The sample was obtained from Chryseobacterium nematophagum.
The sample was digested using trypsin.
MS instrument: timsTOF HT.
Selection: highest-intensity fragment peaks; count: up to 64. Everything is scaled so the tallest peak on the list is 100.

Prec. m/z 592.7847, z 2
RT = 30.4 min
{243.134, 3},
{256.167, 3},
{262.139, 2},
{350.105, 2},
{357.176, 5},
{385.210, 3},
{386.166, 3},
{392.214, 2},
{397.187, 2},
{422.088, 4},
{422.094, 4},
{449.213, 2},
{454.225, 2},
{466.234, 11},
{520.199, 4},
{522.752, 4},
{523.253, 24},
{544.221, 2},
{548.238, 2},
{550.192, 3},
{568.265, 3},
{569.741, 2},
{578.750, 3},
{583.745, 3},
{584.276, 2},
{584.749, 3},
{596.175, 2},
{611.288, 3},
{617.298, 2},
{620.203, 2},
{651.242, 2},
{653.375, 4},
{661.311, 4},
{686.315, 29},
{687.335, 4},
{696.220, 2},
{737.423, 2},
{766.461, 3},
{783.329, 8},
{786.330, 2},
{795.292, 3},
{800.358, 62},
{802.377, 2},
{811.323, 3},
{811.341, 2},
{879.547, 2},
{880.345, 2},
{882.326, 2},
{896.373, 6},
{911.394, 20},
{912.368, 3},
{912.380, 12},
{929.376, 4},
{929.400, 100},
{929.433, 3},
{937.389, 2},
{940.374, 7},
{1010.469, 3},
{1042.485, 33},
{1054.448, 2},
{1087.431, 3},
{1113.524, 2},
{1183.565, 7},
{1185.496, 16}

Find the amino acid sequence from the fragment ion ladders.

The precursor's neutral mass is 1183.555 Da, given m/z 592.7847 and charge 2+.

y series, C-terminal end first, starting from the mass of water plus a proton (19.018):
y2 262.139: +243.121 = perhaps D + K, or R + S (order unknown)
y4 466.234: +204.095 = perhaps F + G (order unknown)
y5 523.253: +57.019 = G
y6 686.315: +163.062 = Y
y7 800.358: +114.043 = N
y8 929.400: +129.042 = E
y9 1042.485: +113.085 = L/I
y10 1113.524: +71.039 = A
From the last y ion to the whole peptide (MH+): 71.04 = A

b series (read from the N-terminus; start 1.007, a proton):
b 256.167: +255.160 = perhaps R + V (order unknown)
b 385.210: +129.043 = E

Combined: AALENYG[204.095][243.121]. These steps give only the mass of each gap. Any L could be I.

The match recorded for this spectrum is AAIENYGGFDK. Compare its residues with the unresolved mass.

204.095 = GF (calculated 204.090)
243.121 = DK (calculated 243.122)
Total: 1183.551 Da calculated, 1183.555 Da from the precursor.

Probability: 0.99
Matched peaks: int(IE) at 243.134; b3 at 256.167; y2 at 262.139; int(IEN) at 357.176; b4 at 385.210; y4 at 466.234; y5 at 523.253; precursor-NH3²⁺ at 584.276; y6 at 686.315; y7-NH3 at 783.329; y7 at 800.358; y8-H2O at 911.394; y8-NH3 at 912.368; y8 at 929.400; y9 at 1042.485; y10 at 1113.524